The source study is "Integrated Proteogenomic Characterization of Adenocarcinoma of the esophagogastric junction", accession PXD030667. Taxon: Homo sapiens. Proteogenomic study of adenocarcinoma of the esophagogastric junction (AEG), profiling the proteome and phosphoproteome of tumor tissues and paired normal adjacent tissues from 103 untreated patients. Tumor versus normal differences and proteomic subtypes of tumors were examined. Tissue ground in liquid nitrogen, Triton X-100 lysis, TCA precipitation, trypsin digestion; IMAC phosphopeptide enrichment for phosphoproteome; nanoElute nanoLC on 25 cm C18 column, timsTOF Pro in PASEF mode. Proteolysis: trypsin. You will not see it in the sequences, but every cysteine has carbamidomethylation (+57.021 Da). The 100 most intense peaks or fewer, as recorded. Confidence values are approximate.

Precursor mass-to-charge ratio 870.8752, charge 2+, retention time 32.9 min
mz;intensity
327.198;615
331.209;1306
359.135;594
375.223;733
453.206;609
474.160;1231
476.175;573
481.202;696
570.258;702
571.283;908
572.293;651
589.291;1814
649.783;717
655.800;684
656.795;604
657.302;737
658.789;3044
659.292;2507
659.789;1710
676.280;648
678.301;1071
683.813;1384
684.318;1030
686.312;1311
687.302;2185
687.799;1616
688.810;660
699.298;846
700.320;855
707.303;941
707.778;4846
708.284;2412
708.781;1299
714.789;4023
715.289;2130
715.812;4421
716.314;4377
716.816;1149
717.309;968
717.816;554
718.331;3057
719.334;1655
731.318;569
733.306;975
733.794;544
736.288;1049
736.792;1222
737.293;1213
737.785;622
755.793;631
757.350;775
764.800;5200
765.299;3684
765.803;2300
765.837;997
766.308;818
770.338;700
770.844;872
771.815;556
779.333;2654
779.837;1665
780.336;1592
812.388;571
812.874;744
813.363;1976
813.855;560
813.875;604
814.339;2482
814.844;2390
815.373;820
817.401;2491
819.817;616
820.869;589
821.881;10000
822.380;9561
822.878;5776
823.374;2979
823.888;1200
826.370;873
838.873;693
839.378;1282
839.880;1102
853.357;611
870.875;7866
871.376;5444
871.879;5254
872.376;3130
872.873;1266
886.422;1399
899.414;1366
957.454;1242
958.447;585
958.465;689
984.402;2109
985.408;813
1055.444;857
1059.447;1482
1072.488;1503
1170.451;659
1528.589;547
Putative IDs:
- LVGGPM[+15.9949]DAS[+79.9663]VEEEGVR	0.99
Modifications: oxidation on M6 and phosphorylation on S9; Formula: C68H114N19O30PS; Monoisotopic mass: 1739.7437 Da; Error: -4.5 ppm; Bond coverage: 11 of 15; From protein: Cystatin-C (CST3, P01034); Location: 35-50; Species: Homo sapiens; Observed mass: 1739.736 Da
Annotation: 327.198 b4, 331.209 y3, 359.135 int. GGPM[+15.9949], 571.283 b6, 589.291 y5, 658.789 y12-H3PO4(2+), 659.292 y12-H3PO4(2+) isotope, 659.789 y12-H3PO4(2+) 2nd isotope, 686.312 b7, 687.302 y13-H3PO4(2+), 687.799 y13-H3PO4(2+) isotope, 700.320 y6-H2O, 707.778 y12(2+), 708.284 y12(2+) isotope, 708.781 y12(2+) 2nd isotope, 715.812 y14-H3PO4(2+), 716.314 y14-H3PO4(2+) isotope, 716.816 y14-H3PO4(2+) 2nd isotope, 718.331 y6, 719.334 y6 isotope, 736.288 y13(2+), 736.792 y13(2+) isotope, 737.293 y13(2+) 2nd isotope, 755.793 y14-H2O(2+), 757.350 b8, 764.800 y14(2+), 765.299 y14(2+) isotope, 765.803 y14(2+) 2nd isotope, 766.308 y14(2+) 3rd isotope, 814.339 y15(2+), 814.844 y15(2+) isotope, 817.401 y7, 821.881 p-H3PO4(2+), 822.380 p-H3PO4(2+) isotope, 822.878 p-H3PO4(2+) 2nd isotope, 823.374 p-H3PO4(2+) 3rd isotope, 826.370 b9-H3PO4, 838.873 p-CH4SO(2+), 839.378 p-CH4SO(2+) isotope, 839.880 p-CH4SO(2+) 2nd isotope, 870.875 p(2+), 871.376 p(2+) isotope, 871.879 p(2+) 2nd isotope, 872.376 p(2+) 3rd isotope, 886.422 y8-H3PO4, 957.454 y9-H3PO4, 958.465 y9-H3PO4 isotope, 984.402 y8, 985.408 y8 isotope, 1055.444 y9, 1072.488 y10-H3PO4, 1170.451 y10, 1528.589 y14